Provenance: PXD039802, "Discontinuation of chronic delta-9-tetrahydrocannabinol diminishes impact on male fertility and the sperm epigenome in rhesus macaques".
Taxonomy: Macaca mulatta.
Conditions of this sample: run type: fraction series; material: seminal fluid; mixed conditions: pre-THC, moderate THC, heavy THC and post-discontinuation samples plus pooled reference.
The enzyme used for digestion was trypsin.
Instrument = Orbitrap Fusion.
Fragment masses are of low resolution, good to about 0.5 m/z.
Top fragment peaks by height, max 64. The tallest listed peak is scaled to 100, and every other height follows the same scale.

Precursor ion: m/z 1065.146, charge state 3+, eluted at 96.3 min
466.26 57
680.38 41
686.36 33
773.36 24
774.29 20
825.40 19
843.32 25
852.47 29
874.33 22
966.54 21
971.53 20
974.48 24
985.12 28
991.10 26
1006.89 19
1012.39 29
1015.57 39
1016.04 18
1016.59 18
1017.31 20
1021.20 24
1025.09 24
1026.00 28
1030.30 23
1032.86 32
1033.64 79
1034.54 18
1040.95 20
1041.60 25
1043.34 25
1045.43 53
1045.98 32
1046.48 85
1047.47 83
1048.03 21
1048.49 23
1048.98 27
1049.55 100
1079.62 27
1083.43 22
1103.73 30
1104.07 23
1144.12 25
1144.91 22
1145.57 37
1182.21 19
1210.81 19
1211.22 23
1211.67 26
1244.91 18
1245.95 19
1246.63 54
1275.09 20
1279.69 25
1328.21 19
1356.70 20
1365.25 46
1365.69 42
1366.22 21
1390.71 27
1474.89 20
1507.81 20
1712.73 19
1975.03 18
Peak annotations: 466.26 = y3 +YQR, 686.36 = y5 +GY, 773.36 = y6 +S, 874.33 = y7 +T, 1046.48 = y9 +GD, 1145.57 = y10 +V, 680.38 = y12^2 +DV, 974.48 = y18^2, 825.40 = b4, 1083.43 = b6 +EE, 1246.63 = b7 +Y, 1390.71 = b9 +GS, 1025.09 = b15^2, 1211.22 = b19^2, 971.53 = y8-H2O, 966.54 = b14-H2O^2, 1016.04 = b15-H2O^2
Proposed sequence: (tmtpro)-EVYEEEYGSSLEDDVVGDTSGYYQR
Confidence: very high
Mods: a TMTpro tag on the N-terminus | Elemental formula: C132[13C]7H202N30[15N]2O54 | Calculated monoisotopic mass: 3192.4220 Da | Explained intensity: 29% | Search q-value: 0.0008 | Precursor neutral mass: 3192.416 Da | Residues whose order the peaks leave open: E1-E4, G8-S9, S10-D13, D14-V15, G17-D18, G21-Y22, Y23-R25